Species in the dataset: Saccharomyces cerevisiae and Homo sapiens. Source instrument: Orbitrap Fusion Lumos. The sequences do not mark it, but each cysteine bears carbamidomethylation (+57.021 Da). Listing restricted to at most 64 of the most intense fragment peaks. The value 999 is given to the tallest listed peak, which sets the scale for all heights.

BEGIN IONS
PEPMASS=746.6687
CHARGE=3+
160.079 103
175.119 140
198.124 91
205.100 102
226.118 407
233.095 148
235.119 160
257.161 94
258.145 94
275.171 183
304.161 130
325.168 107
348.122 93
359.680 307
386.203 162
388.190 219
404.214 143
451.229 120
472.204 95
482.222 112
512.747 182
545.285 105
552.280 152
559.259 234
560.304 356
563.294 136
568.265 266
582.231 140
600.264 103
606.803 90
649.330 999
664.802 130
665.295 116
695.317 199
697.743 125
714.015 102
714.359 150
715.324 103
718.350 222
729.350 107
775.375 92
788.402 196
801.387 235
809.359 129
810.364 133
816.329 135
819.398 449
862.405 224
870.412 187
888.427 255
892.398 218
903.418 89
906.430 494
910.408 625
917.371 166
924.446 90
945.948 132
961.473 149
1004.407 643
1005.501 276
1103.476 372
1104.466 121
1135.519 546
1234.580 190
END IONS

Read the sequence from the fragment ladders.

For precursor m/z 746.6687 and charge 3+: neutral mass 2236.984 Da.

The y series is read from the C-terminus and starts from water plus a proton (19.018):
y1 175.119: +156.101 = R
y2 304.161: +129.042 = E
y3 451.229: +147.068 = F
y4 552.280: +101.051 = T
y5 649.330: +97.050 = P
y6 816.329: +166.999 = S(+79.97)
y7 917.371: +101.042 = T
y8 1004.407: +87.036 = S
y9 1103.476: +99.069 = V
From the last y ion to the intact peptide (MH+): 1134.52 = an open gap

The b-ion series, read from the N-terminus, with a start of 1.007 (one proton):
b2 233.095: +232.088 = a gap, perhaps M + T
b3 348.122: +115.027 = D
b5 582.231: +234.109 = a gap, perhaps A + Y, or F + S, or H + P
b6 695.317: +113.086 = L/I
b7 809.359: +114.042 = N
b8 910.408: +101.049 = T
b10 1135.519: +225.111 = a gap, perhaps P + Q
b11 1234.580: +99.061 = V

So far the sequence reads [gap 232.088]D[gap 234.109]LNT[gap 225.111]VSTS(ph)PTFER, with masses in place of the unread parts. Read L as L or I.

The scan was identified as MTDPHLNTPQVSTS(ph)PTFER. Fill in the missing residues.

MT weighs 232.088, for the gap of 232.088.
PH weighs 234.112, for the gap of 234.109.
PQ weighs 225.111, for the gap of 225.111.
The peptide's calculated mass is 2236.982 Da.

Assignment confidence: 0.99
Fragment annotation: y(5) 649.330, y(8) 1004.407, b(8) 910.408, b(10) 1135.519, y(8)-H3PO4 906.430, y(7)-H3PO4 819.398, y(3)^2 226.118, y(9) 1103.476, y(6)-H3PO4^2 359.680, y(9)-H3PO4 1005.501, b(10)^2 568.265, b(10)-H2O^2 559.259, y(6)-H3PO4 718.350, b(8)-H2O 892.398, b(6) 695.317, b(11) 1234.580, y(7) 917.371, internal-PH 235.119, y(4) 552.280, parent-H3PO4^3 13C 714.359, b(2) 233.095, y(1) 175.119, b(5) 582.231, internal-PHLNT 563.294, y(6) 816.329, b(7) 13C 810.364, y(16)^2 945.948, y(11)^2 664.802, y(2) 304.161, b(7) 809.359, y(9) 13C 1104.466, y(3) 451.229, y(11)^2 13C 665.295, y(5)^2 325.168, y(12)^2 715.324, a(2) 205.100, parent-H3PO4^3 714.015, b(3) 348.122